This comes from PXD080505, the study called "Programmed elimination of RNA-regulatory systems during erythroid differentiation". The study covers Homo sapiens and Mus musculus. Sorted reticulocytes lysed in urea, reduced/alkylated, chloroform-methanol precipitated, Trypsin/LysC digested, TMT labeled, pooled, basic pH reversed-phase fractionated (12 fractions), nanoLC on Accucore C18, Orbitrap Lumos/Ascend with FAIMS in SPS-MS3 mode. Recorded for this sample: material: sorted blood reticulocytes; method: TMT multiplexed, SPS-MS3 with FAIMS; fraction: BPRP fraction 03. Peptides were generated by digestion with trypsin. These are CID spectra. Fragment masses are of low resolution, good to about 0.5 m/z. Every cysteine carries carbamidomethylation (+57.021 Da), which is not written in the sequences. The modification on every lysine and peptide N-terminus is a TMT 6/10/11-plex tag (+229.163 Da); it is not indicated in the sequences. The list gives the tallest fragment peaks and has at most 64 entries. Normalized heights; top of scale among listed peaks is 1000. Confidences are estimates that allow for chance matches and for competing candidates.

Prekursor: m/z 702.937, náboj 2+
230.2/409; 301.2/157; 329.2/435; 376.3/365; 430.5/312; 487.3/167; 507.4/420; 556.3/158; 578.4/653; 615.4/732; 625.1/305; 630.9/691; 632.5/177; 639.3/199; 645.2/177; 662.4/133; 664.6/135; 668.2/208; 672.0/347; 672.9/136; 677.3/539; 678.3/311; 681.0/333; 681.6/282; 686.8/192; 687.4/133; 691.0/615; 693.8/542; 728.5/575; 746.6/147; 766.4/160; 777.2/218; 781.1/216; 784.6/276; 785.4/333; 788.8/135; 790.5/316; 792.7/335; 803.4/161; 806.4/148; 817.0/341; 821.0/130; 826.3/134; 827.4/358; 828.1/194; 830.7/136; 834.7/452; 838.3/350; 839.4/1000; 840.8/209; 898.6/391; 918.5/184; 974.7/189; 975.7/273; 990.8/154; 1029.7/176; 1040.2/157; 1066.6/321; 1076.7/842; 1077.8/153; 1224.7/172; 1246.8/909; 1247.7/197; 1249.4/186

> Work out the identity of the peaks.
y1+ +K 376.3; y2+ +M 507.4; y3+ +A 578.4; y4+ +V 677.3; y5+ +I 790.5; y6+ +Q 918.5; y7+ +G 975.7; y8+ +T 1076.7; b1+ +V 329.2; b2+ +T 430.5; b3+ +G 487.3; b4+ +Q 615.4; b5+ +I 728.5; b7+ +VA 898.6; b8+ +M 1029.7; a1+ 301.2; prec-H2O++ 693.8; y4+ 13C 678.3; y8+ 13C 1077.8

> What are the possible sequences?
VTGQIVAMK, very high, 99%

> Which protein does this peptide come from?
Cyclin-dependent kinase 1 (Cdk1, P11440, Mus musculus), residues 25 to 33.

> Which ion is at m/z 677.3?
The signal at m/z 677.3 is annotated y4+: the last 4 residues (VAMK), charge 1+.

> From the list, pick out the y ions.
y1, y2, y3, y4, y5, y6, y7 and y8.